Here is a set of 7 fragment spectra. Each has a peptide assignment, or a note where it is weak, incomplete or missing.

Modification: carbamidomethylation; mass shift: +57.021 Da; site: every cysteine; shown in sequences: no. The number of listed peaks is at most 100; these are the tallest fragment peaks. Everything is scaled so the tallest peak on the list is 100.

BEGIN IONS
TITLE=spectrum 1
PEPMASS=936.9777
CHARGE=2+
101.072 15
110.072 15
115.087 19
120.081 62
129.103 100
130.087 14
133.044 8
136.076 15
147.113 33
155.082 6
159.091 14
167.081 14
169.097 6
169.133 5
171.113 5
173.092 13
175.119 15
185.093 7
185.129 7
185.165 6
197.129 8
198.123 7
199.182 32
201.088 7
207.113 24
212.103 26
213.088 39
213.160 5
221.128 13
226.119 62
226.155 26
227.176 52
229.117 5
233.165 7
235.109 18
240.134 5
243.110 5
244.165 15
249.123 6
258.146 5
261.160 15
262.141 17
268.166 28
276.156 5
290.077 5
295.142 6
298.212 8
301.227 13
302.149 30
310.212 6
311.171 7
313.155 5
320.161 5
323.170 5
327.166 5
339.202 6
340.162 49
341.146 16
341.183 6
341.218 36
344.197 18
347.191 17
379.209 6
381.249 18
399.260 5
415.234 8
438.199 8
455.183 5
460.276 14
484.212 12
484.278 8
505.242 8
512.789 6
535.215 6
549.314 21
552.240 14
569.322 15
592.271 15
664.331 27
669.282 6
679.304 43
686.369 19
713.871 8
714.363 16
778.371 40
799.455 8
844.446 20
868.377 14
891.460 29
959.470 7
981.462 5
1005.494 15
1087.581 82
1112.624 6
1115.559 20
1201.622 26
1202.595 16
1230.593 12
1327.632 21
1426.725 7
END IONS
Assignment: unidentified

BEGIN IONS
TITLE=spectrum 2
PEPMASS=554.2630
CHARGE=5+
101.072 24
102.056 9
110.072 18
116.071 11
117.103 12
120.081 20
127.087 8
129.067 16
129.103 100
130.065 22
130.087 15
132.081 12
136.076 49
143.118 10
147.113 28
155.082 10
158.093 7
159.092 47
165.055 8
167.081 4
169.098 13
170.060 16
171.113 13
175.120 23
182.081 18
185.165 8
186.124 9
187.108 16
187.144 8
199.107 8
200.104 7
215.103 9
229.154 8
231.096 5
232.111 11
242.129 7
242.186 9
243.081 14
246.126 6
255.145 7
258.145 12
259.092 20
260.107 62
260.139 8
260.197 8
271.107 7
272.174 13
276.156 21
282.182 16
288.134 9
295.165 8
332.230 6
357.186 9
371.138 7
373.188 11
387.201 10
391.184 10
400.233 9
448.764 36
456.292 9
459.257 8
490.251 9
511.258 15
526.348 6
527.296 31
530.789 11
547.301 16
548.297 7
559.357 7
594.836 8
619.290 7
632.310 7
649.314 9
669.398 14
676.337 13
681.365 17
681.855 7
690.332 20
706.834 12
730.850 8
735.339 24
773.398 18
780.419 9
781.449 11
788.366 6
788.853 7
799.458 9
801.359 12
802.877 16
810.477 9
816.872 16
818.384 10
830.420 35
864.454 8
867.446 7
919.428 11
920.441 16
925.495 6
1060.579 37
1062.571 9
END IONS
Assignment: AGDGEFERVPRPDNYPHGPEFQPR 90%
Molecular formula: C122H175N37O38 | Backbone bonds with an ion: 7 of 23
Annotation: 101.072 a_2 | 102.056 immonium E | 110.072 immonium H | 120.081 immonium F | 129.067 b_2 | 136.076 immonium Y | 158.093 y_1-NH3 | 175.120 y_1 | 255.145 y_2-NH3 | 272.174 y_2 | 387.201 y_6++ | 400.233 y_3 | 547.301 y_4 | 773.398 y_6 | 830.420 y_7

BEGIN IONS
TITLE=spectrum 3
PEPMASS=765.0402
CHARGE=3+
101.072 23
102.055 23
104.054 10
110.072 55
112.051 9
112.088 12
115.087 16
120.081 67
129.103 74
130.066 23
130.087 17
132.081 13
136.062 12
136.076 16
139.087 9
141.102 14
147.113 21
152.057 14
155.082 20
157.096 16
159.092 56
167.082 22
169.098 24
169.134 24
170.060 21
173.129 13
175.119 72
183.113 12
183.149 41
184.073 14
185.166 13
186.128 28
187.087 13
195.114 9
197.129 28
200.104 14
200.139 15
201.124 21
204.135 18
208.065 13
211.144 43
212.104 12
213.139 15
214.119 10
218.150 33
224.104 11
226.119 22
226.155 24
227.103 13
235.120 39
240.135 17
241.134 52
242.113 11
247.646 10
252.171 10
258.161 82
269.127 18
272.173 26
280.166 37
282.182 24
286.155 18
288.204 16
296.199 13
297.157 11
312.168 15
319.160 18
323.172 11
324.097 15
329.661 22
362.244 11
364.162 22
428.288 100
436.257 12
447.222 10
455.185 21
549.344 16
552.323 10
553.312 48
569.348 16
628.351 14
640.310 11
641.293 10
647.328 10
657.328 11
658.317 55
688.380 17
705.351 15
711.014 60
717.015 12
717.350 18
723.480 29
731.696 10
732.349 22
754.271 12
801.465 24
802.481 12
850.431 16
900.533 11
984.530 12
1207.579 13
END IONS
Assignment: WVCTEPHEPGS(ph)PLPVVPLAK 70%
Annotation: 102.055 immonium E | 110.072 immonium H | 129.103 y_1-H2O | 130.087 y_1-NH3 | 147.113 y_1 | 159.092 immonium W | 200.139 y_2-H2O | 201.124 y_2-NH3 | 218.150 y_2 | 258.161 a_2 | 286.155 b_2 | 362.244 y_7++ | 428.288 y_4 | 723.480 y_7

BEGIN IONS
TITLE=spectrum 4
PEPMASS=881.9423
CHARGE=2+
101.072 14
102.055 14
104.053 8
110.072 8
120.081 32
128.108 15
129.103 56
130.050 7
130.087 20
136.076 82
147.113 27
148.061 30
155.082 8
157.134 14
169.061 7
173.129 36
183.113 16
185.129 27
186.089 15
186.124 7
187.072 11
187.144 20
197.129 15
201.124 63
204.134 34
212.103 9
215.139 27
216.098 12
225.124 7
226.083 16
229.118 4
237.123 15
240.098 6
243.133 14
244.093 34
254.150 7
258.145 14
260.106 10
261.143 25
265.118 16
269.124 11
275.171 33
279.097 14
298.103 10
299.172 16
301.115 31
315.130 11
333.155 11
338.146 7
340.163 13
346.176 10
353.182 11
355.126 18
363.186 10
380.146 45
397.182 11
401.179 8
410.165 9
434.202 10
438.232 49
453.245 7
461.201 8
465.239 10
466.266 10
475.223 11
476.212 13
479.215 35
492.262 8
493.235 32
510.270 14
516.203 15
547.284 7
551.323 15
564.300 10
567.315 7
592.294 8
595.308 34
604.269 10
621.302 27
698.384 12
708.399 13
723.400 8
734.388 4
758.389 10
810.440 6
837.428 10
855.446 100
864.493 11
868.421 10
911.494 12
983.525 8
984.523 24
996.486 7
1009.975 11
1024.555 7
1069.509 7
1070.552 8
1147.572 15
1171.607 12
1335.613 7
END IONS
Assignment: no peptide assigned

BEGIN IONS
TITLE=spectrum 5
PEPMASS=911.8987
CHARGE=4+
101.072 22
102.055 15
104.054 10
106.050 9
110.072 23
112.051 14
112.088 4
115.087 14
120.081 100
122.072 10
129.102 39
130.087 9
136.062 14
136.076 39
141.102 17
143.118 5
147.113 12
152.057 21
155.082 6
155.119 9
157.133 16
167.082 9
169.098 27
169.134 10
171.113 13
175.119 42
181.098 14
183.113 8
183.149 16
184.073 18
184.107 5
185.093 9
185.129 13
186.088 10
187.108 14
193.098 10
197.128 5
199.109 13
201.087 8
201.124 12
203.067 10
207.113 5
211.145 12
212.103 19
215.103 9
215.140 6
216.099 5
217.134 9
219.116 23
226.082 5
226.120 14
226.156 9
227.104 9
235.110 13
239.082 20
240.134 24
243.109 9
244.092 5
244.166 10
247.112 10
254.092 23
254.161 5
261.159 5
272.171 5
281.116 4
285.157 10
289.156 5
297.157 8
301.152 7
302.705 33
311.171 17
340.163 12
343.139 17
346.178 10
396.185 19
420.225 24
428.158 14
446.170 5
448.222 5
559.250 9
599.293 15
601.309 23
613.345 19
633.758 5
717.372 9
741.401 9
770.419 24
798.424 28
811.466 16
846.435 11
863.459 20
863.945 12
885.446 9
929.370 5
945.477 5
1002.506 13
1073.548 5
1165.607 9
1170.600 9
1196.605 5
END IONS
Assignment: unidentified

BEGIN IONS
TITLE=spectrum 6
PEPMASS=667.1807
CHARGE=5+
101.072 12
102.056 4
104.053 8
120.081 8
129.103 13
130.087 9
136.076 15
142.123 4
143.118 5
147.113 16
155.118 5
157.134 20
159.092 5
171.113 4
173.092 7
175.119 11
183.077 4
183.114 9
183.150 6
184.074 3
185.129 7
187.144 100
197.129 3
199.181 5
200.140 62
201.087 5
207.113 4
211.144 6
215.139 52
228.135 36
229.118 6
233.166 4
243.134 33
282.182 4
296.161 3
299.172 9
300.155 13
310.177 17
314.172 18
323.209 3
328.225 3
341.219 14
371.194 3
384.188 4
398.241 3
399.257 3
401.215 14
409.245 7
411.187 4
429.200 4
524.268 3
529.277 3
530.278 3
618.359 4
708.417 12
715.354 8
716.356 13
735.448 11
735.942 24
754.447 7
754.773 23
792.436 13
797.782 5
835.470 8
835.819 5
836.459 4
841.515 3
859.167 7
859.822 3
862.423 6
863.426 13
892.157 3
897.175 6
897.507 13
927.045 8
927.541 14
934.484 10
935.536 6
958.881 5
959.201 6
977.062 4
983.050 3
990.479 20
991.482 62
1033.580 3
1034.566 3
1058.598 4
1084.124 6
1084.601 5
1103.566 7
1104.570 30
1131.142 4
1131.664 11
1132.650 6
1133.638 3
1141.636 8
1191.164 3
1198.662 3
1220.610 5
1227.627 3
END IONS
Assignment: no reliable match

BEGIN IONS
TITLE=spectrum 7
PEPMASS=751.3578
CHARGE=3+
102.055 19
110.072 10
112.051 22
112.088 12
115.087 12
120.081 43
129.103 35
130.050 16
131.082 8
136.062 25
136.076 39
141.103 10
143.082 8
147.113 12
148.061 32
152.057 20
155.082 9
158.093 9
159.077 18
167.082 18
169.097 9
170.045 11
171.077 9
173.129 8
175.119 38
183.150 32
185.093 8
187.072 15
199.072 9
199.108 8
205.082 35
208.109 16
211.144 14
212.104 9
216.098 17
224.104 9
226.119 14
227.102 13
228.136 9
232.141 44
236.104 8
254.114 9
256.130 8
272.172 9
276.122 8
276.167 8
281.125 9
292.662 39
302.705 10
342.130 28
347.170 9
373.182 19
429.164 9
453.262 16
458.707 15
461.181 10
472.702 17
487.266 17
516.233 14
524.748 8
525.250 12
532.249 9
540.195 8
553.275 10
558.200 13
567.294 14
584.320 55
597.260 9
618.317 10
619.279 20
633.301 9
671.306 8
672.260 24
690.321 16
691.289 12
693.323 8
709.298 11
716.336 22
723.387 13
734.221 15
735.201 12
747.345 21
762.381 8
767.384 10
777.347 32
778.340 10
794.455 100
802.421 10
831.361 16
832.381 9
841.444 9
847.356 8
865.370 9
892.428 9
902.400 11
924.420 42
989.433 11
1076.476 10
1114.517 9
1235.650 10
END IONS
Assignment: unknown

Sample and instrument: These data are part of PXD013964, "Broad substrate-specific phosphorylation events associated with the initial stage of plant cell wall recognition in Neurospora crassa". The sample under study is from Neurospora crassa. The digestion used trypsin. Spectra were acquired on Q Exactive.